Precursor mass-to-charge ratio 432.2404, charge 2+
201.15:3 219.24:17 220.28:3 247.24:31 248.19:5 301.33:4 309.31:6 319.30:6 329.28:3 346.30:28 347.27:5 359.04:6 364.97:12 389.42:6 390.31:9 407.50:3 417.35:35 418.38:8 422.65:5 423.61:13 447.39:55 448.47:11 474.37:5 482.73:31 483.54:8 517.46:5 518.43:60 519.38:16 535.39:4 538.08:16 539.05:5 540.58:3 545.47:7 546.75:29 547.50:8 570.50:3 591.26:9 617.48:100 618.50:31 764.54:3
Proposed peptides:
1. VFVAGASGR [99%]
Calculated monoisotopic mass: 862.4661 Da
Mass error: +0.2 ppm
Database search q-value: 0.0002
Precursor neutral mass: 862.466 Da
Residues the ladder does not order: S7-R9
Peak identities: 319.30 y(3) +SGR, 390.31 y(4) +A, 447.39 y(5) +G, 518.43 y(6) +A, 617.48 y(7) +V, 309.31 y(7)^2, 764.54 y(8) +F, 247.24 b(2) +VF, 346.30 b(3) +V, 417.35 b(4) +A, 474.37 b(5) +G, 545.47 b(6) +A, 301.33 y(3)-H2O, 329.28 b(3)-NH3, 219.24 a(2), 389.42 a(4), 517.46 a(6), 423.61 precursor-H2O^2, 418.38 b(4) M+1, 448.47 y(5) M+1, 519.38 y(6) M+1, 618.50 y(7) M+1

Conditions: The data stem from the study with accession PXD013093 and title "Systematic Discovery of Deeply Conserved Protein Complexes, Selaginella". Sampled organism(s): Selaginella moellendorffii. Recorded for this sample: run type: fraction series; material: green tissue; extract: native protein extract, size exclusion chromatography; fraction: SEC fraction 05. Protein cleavage by trypsin. The measurements were made on Orbitrap Fusion Lumos. MS2 resolution: low (0.5 m/z tolerance).